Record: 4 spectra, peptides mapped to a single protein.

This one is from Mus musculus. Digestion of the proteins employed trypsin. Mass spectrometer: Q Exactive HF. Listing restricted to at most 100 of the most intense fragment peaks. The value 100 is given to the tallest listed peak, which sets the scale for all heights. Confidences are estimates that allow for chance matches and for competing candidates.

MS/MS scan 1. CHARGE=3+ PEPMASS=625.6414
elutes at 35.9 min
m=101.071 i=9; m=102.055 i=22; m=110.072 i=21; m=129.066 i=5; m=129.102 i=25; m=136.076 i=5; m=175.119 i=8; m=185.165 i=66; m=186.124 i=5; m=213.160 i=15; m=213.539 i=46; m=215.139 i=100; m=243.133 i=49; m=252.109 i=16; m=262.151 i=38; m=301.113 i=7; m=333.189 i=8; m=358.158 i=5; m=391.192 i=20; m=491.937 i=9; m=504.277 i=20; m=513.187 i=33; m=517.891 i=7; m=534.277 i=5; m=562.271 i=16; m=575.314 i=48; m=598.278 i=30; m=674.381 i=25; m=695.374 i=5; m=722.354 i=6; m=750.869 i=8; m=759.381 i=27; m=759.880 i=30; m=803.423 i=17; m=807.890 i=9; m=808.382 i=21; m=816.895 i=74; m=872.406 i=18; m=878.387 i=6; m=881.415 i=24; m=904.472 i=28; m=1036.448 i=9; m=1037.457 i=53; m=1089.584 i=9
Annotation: [(215.139, "a2"), (816.895, "y15++"), (243.133, "b2"), (575.314, "y5"), (262.151, "y2"), (759.880, "y14++ iso1"), (904.472, "y8"), (759.381, "y14++"), (674.381, "y6"), (881.415, "y16++"), (102.055, "imm E"), (808.382, "y15-NH3++"), (504.277, "y4"), (391.192, "y3"), (872.406, "y16-H2O++"), (803.423, "y7"), (101.071, "imm Q"), (807.890, "y15-H2O++"), (1089.584, "y10"), (750.869, "y14-NH3++"), (175.119, "y1"), (301.113, "internal-DGQ"), (722.354, "y13-NH3++"), (186.124, "internal-GK"), (358.158, "b3")]
Top candidate: LEDGQENGKTEVAIESR
Confidence in the match: 99%
Could also be: none found

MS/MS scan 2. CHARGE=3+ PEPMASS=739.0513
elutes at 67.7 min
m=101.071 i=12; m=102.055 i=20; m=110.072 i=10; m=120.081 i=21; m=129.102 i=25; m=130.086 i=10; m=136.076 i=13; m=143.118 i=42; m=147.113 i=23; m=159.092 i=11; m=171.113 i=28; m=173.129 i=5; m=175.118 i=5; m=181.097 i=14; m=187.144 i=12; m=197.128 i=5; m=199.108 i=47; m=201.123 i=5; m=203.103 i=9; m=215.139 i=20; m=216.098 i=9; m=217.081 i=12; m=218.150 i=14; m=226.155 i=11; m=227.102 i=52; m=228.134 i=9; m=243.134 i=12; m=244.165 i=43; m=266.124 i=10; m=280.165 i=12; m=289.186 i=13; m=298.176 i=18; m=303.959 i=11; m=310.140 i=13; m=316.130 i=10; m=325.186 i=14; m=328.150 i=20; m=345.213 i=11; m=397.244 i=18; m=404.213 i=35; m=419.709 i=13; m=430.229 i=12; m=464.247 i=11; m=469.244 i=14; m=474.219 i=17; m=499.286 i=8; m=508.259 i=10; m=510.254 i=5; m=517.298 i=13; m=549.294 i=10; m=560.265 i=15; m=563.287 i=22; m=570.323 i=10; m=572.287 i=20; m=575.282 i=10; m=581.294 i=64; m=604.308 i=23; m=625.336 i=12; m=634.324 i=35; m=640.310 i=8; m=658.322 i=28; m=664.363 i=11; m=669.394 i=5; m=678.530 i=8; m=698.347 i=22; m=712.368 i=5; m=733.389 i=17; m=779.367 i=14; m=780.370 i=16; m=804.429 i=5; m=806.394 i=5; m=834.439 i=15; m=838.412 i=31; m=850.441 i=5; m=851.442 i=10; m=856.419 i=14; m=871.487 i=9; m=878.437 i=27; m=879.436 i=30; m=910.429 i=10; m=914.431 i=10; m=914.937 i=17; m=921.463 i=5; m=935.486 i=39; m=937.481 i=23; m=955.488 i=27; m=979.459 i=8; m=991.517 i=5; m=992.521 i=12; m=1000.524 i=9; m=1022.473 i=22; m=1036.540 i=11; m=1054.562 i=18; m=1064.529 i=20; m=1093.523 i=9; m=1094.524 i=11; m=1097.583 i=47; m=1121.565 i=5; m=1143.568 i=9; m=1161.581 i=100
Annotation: [(1161.581, "y11"), (581.294, "y11++"), (1097.583, "y11-CH4SO"), (244.165, "y2"), (935.486, "y9"), (634.324, "y6"), (838.412, "b8-H2O"), (658.322, "b6"), (955.488, "b9"), (129.102, "y1-H2O"), (937.481, "b9-H2O"), (147.113, "y1"), (563.287, "y5"), (102.055, "imm E"), (215.139, "b2"), (572.287, "y11-H2O++"), (1064.529, "y10"), (328.150, "internal-PET"), (1054.562, "b10"), (397.244, "internal-PTVV"), (298.176, "internal-PTV"), (733.389, "y7"), (834.439, "y8"), (856.419, "b8"), (325.186, "b3-H2O"), (310.140, "internal-PET-H2O"), (280.165, "internal-PTV-H2O"), (187.144, "a2"), (430.229, "b4"), (101.071, "imm Q"), (625.336, "internal-PMPTVV"), (345.213, "y3"), (1036.540, "b10-H2O"), (226.155, "y2-H2O"), (570.323, "y6-CH4SO"), (316.130, "internal-SPM"), (130.086, "y1-NH3"), (549.294, "y11-CH4SO++"), (1000.524, "y10-CH4SO"), (1143.568, "y11-H2O"), (871.487, "y9-CH4SO"), (499.286, "y5-CH4SO"), (640.310, "b6-H2O"), (510.254, "b5-NH3"), (197.128, "b2-H2O"), (669.394, "y7-CH4SO")]
Top candidate: LTQSPMPTVVPETTVAM[Oxidation]ATPK
Confidence in the match: 99%
Could also be: none found

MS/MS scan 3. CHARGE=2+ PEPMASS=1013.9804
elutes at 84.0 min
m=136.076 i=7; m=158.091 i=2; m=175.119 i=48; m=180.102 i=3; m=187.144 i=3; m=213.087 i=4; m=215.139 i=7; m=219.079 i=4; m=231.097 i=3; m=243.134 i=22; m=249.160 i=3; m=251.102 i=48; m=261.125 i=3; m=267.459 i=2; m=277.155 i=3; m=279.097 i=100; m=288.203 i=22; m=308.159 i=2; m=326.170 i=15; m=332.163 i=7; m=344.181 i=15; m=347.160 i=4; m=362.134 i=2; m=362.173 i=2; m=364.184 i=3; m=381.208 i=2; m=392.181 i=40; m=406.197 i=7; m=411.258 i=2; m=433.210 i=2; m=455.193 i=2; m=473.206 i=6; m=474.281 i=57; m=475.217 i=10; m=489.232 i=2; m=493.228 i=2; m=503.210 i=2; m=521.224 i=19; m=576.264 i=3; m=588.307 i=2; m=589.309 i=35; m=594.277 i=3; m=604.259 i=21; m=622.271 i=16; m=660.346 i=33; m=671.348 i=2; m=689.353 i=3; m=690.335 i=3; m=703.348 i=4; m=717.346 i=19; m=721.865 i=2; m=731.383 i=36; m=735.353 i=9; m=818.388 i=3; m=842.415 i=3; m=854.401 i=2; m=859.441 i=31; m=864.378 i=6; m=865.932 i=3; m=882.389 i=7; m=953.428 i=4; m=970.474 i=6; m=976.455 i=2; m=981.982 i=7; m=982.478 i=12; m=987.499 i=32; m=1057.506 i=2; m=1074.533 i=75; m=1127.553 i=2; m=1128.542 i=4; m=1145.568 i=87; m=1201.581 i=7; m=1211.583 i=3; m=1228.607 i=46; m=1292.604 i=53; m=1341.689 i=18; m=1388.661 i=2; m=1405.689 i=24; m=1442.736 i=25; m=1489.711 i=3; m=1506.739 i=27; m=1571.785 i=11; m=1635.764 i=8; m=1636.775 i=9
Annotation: [(279.097, "b2"), (1145.568, "y10"), (1074.533, "y9"), (474.281, "y3"), (1292.604, "y11"), (251.102, "a2"), (175.119, "y1"), (1228.607, "y11-CH4SO"), (392.181, "b3"), (731.383, "y6"), (589.309, "y4"), (660.346, "y5"), (987.499, "y8"), (859.441, "y7"), (1506.739, "y13"), (1442.736, "y13-CH4SO"), (1405.689, "y12"), (288.203, "y2"), (243.134, "internal-LE"), (604.259, "b5-H2O"), (717.346, "b6-H2O"), (521.224, "b4"), (1341.689, "y12-CH4SO"), (622.271, "b5"), (326.170, "internal-LET-H2O"), (344.181, "internal-LET"), (982.478, "p-CH4SO++ iso1"), (1571.785, "y14-CH4SO"), (1636.775, "y14 iso1"), (735.353, "b6"), (1635.764, "y14"), (981.982, "p-CH4SO++"), (215.139, "internal-TL"), (136.076, "imm Y"), (406.197, "internal-YLE"), (332.163, "internal-LM[Oxidation]A"), (882.389, "b7"), (970.474, "y8-NH3"), (864.378, "b7-H2O"), (219.079, "internal-M[Oxidation]A"), (1128.542, "y10-NH3"), (213.087, "internal-ET-H2O"), (703.348, "y12++"), (953.428, "b8"), (249.160, "internal-YL-CO"), (818.388, "y14++"), (594.277, "a5"), (277.155, "internal-YL"), (231.097, "internal-ET"), (842.415, "y7-NH3"), (364.184, "a3"), (1489.711, "y13-NH3"), (187.144, "internal-TL-CO"), (261.125, "internal-LM[Oxidation]"), (865.932, "y15-H2O++"), (158.091, "y1-NH3"), (493.228, "a4"), (1127.553, "y10-H2O"), (362.173, "internal-TLM[Oxidation]"), (671.348, "y12-CH4SO++"), (1388.661, "y12-NH3"), (433.210, "internal-TLM[Oxidation]A"), (854.401, "a7"), (976.455, "b9-CH4SO"), (1057.506, "y9-NH3"), (503.210, "b4-H2O")]
Top candidate: DYLETLM[Oxidation]ASQQAADWIR
Confidence in the match: 99%
Could also be: none found

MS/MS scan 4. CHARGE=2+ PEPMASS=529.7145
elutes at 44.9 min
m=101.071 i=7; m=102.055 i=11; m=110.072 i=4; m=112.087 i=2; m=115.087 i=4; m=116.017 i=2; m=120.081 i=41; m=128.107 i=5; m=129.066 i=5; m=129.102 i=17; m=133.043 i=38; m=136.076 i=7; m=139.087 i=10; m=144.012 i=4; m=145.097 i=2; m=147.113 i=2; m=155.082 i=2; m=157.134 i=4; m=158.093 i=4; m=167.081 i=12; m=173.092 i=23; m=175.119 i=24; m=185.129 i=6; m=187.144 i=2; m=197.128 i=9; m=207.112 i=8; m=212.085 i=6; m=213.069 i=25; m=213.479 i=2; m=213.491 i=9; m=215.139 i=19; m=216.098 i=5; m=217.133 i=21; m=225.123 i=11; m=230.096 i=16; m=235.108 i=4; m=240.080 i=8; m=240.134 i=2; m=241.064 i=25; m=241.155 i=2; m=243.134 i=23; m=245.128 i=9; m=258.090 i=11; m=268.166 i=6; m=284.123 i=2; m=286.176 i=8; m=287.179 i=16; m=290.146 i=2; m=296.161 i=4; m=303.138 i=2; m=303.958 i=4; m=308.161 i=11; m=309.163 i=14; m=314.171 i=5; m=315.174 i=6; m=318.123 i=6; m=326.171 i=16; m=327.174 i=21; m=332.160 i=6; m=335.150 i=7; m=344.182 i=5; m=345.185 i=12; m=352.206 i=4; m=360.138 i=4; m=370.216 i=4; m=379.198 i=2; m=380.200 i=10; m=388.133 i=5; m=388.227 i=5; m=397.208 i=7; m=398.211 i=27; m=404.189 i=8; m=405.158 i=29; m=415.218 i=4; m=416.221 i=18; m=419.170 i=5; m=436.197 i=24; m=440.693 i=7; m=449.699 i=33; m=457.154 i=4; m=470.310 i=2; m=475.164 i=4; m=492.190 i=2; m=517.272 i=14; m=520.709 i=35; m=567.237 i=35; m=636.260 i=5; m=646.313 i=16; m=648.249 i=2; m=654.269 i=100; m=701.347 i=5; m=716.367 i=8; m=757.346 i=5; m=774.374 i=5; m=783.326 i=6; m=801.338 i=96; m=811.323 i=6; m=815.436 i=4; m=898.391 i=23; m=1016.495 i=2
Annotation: [(654.269, "y5"), (801.338, "y6"), (120.081, "imm F"), (133.043, "a1"), (520.709, "p-H2O++"), (567.237, "y4"), (449.699, "y7++"), (405.158, "b3"), (436.197, "y3"), (175.119, "y1"), (898.391, "y7"), (217.133, "internal-PF-CO"), (230.096, "a2"), (258.090, "b2"), (245.128, "internal-PF"), (207.112, "internal-FS-CO"), (240.080, "b2-H2O"), (335.150, "y2"), (440.693, "y7-H2O++"), (318.123, "y2-NH3"), (783.326, "y6-H2O"), (332.160, "internal-PFS"), (636.260, "y5-H2O"), (419.170, "y3-NH3"), (158.093, "y1-NH3"), (235.108, "internal-FS"), (284.123, "y4++"), (492.190, "b4"), (112.087, "imm R-NH3")]
Top candidate: C[Carbamidomethyl]PFSMTC[Carbamidomethyl]R
Confidence in the match: 99%
Could also be: none found
Probably co-isolated: TNEKVELQELNDR/3 at m/z 529.94, with b2 216.098, y2 290.146, y3 404.189, y4 517.272, y5 646.313, b6 701.347, y6 774.374, y8 1016.495

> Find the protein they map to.
tRNA-dihydrouridine(47) synthase [NAD(P)(+)]-like (Dus3l, Q91XI1).

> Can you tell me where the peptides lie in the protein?
LEDGQENGKTEVAIESR (68-84), CPFSMTCR (160-167), LTQSPMPTVVPETTVAMATPK (224-244), DYLETLMASQQAADWIR (596-612).

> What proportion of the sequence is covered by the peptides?
63 of the 637 residues, or 10%.